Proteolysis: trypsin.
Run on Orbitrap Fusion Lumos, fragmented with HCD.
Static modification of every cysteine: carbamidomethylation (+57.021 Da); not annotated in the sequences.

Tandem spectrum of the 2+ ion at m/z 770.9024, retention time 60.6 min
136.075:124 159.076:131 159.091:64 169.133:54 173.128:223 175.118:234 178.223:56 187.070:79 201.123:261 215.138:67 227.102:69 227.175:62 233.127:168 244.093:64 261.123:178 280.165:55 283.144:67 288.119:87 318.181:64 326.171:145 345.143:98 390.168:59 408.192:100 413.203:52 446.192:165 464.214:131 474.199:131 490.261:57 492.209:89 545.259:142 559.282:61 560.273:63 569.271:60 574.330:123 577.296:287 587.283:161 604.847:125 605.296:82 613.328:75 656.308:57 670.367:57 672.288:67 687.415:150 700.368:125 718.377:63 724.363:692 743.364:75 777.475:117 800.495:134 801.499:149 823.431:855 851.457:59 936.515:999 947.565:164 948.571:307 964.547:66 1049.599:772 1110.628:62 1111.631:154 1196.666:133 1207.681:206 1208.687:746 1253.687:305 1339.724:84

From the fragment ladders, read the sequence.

Given a precursor m/z of 770.9024 and a charge of 2+, the neutral mass equals 1539.790 Da.

y ladder as read from the C-terminus, with water plus a proton (19.018) as the base:
y1 175.118: +156.100 = R
y ion 490.261: +315.143 = a gap, not read here
y ion 577.296: +87.035 = S
y ion 724.363: +147.067 = F
y ion 823.431: +99.068 = V
y ion 936.515: +113.084 = L/I
y ion 1049.599: +113.084 = L/I
y ion 1196.666: +147.067 = F
y ion 1253.687: +57.021 = G
Whole peptide (MH+) minus the last y ion: 287.11 = a mass that would fit T + W

b ions in order from the N-terminus, measured from a proton (1.007):
b2 159.076: +158.069 = a mass that would fit A + S, or G + T
b3 288.119: +129.043 = E
b4 345.143: +57.024 = G
b5 492.209: +147.066 = F
b6 605.296: +113.087 = L/I
b7 718.377: +113.081 = L/I

These singly charged ions give only part of the sequence: <158.069>EGFLLVFS<315.143>R. Read L as L or I.

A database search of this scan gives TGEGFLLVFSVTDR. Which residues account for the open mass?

- TG: calculated 158.069, observed 158.069
- VTD: calculated 315.143, observed 315.143
Whole peptide: calculated 1539.793 Da, measured 1539.790.

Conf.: 99%
Ions assigned: 175.118 [y1], 490.261 [y4], 577.296 [y5], 724.363 [y6], 823.431 [y7], 936.515 [y8], 1049.599 [y9], 1196.666 [y10], 1253.687 [y11], 159.076 [b2], 288.119 [b3], 345.143 [b4], 492.209 [b5], 605.296 [b6], 718.377 [b7], 559.282 [y5-18], 560.273 [y5-17], 474.199 [b5-18], 587.283 [b6-18], 700.368 [b7-18], 464.214 [a5], 173.128 [internal VT-28], 187.070 [internal GE], 201.123 [internal VT], 227.175 [internal LL], 244.093 [internal GEG], 318.181 [internal GFL]